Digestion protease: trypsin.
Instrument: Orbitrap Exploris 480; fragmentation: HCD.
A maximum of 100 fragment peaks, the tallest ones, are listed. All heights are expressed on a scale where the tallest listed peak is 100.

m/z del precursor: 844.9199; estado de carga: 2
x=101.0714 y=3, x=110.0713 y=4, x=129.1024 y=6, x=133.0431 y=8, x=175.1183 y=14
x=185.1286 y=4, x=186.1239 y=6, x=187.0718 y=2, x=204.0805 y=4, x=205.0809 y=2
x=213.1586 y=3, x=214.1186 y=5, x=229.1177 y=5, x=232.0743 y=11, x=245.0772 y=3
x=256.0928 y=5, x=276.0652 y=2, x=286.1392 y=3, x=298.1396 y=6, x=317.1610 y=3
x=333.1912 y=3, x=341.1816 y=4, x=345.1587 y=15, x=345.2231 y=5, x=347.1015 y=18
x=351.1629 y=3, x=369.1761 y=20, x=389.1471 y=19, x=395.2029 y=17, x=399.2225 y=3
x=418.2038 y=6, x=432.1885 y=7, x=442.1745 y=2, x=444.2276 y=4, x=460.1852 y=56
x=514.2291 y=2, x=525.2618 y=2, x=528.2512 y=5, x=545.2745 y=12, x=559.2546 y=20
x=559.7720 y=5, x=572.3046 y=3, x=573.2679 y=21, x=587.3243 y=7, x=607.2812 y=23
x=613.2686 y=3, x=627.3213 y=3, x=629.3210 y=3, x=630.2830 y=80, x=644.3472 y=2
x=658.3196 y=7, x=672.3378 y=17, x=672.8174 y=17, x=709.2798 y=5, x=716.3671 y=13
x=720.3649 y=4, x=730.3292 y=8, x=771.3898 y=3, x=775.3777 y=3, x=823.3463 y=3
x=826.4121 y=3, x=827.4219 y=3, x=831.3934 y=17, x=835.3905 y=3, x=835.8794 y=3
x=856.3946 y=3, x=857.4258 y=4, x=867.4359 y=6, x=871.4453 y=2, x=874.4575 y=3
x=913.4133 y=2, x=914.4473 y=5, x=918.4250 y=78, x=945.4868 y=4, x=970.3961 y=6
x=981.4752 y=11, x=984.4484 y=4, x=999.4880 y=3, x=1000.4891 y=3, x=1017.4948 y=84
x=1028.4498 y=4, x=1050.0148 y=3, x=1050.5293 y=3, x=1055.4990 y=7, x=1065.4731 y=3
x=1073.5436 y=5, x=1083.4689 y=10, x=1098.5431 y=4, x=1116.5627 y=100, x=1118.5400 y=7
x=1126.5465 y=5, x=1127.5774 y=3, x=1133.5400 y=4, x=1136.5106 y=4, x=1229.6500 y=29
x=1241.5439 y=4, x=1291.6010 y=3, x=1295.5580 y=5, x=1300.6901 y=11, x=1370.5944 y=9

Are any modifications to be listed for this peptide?
Yes; carbamidomethylation on C3.

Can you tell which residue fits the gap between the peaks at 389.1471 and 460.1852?
Measured gap 71.0381 versus residue mass 71.0371: a match to alanine (A).

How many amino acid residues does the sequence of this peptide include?
15 residues.

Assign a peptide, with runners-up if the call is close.
IDC(+57.02)AIVVSDENQGLR (prob. 0.99)

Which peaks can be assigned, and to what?
1116.56 (y10+), 1017.49 (y9+), 918.43 (y8+), 460.19 (b4+), 1229.65 (y11+), 573.27 (b5+), 389.15 (b3+), 347.10 (internal-DC(+57.02)A), 831.39 (y7+), 672.34 (b6+), 345.16 (internal-C(+57.02)AI), 175.12 (y1+), 716.37 (y6+), 545.27 (a5+), 232.07 (internal-C(+57.02)A), 1300.69 (y12+), 133.04 (imm(C(cam))), 432.19 (a4+), 587.32 (y5+), 345.22 (y3+), 229.12 (b2+), 185.13 (internal-AI), 444.23 (internal-C(+57.02)AIV), 204.08 (internal-C(+57.02)A-CO), 1098.54 (y10-H2O+), 101.07 (imm(Q)), 213.16 (internal-IV), 245.08 (internal-DE), 1000.49 (y9-H2O+ 13C), 999.49 (y9-H2O+), 276.07 (internal-DC(+57.02)), 442.17 (b4-H2O+)

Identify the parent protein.
HTH-type transcriptional regulator TtuA (pRL80032, Q1M9H6, Rhizobium johnstonii), residues 140 to 154; it is shared, with other genes numbering 1.

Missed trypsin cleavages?
Zero missed sites.